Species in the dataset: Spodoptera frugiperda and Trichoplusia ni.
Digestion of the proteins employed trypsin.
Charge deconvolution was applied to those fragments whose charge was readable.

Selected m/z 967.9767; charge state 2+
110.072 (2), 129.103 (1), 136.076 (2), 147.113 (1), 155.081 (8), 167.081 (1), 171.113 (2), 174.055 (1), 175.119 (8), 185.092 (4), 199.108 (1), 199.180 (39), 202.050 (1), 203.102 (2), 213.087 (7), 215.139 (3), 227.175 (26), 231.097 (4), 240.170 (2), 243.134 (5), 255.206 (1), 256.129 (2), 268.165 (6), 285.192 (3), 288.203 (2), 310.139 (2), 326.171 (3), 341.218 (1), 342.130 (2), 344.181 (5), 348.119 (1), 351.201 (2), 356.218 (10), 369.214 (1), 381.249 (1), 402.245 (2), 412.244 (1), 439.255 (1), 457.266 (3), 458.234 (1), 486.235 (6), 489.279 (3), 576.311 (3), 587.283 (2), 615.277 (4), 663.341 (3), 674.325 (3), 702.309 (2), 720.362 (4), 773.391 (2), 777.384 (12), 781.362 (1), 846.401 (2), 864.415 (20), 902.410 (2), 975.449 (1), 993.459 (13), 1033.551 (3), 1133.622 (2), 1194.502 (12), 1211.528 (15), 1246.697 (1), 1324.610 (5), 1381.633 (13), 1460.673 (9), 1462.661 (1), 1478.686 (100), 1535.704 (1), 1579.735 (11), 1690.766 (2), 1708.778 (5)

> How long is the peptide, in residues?
18 residues.

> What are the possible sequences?
IIETPGLW(+31.99)ESGGSSSNIR 0.90

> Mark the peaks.
155.081  internal PG
171.113  internal GL
175.119  y1
199.108  internal TP
199.180  a2
203.102  internal ET-CO
213.087  internal ET-H2O
215.139  internal IE-CO
227.175  b2
231.097  internal ET
243.134  internal IE
256.129  internal TPG
268.165  internal PGL
288.203  y2
326.171  internal IET-H2O
344.181  internal IET
348.119  internal W(+31.99)E
356.218  b3
369.214  internal TPGL
402.245  y3
439.255  b4-H2O
457.266  b4
486.235  internal PGLW(+31.99)
489.279  y4
576.311  y5
615.277  internal PGLW(+31.99)E
663.341  y6
702.309  internal PGLW(+31.99)ES
720.362  y7
777.384  y8
781.362  y15-H2O++
846.401  y9-H2O
864.415  y9
975.449  y10-H2O
993.459  y10
1194.502  y11-NH3
1211.528  y11
1324.610  y12
1381.633  y13
1460.673  y14-H2O
1478.686  y14
1579.735  y15
1690.766  y16-H2O
1708.778  y16

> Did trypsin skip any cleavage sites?
No, none.

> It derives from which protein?
Ras-related protein Rab-18 (LOC118269886, A0A2H1W832, Spodoptera frugiperda), residues 170 to 187.

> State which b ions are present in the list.
b2, b3 and b4.